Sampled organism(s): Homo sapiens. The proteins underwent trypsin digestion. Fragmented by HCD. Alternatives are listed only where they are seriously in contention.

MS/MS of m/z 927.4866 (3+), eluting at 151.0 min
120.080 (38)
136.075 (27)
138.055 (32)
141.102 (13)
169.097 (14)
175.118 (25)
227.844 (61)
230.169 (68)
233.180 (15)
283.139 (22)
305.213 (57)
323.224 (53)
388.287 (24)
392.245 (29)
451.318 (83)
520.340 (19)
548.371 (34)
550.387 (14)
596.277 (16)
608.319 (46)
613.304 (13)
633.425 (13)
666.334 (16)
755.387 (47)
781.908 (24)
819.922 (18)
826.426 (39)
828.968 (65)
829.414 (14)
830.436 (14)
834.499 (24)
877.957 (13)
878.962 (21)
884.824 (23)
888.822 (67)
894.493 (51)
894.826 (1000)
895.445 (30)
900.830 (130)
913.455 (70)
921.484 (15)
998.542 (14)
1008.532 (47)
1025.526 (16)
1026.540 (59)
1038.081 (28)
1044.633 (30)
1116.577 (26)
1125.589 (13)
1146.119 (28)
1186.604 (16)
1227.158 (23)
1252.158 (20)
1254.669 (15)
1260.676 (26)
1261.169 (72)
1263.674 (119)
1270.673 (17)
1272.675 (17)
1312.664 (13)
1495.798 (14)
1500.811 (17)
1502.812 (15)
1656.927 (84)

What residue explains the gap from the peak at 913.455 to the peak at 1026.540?
A gap of 113.085 fits leucine or isoleucine (L/I), residue mass 113.084.

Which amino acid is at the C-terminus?
Lysine, written K.

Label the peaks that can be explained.
120.080 imm F | 141.102 int. PA-28 | 169.097 int. PA | 283.139 int. PAN | 305.213 cleaved tag | 392.245 b1 | 451.318 y1 | 520.340 y2-98 | 608.319 b3 | 613.304 int. PANSSR | 633.425 y3-98 | 755.387 b4 | 819.922 b13^2 | 826.426 b5 | 828.968 y13-98^2 | 834.499 y5-98 | 877.957 y13^2 | 894.826 precursor-98^3 | 895.445 b6-18 | 913.455 b6 | 921.484 precursor-18^3 | 998.542 a7 | 1008.532 b7-18 | 1025.526 b17^2 | 1026.540 b7 | 1038.081 y17-98^2 | 1044.633 y7-98 | 1116.577 b19-98^2 | 1125.589 y7-17 | 1146.119 y19-98^2 | 1656.927 y13-98

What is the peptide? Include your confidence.
(tmtpro)-SSEFASIPANSSRPLSNIS(ph)K(tmtpro) [near certain, 98%]

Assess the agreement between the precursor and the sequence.
Taking 927.4874 as the calculated m/z, the error equals -0.8 ppm.

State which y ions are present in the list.
y1 and y13.

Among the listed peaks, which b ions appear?
b1, b3, b4, b5, b6, b7, b13 and b17.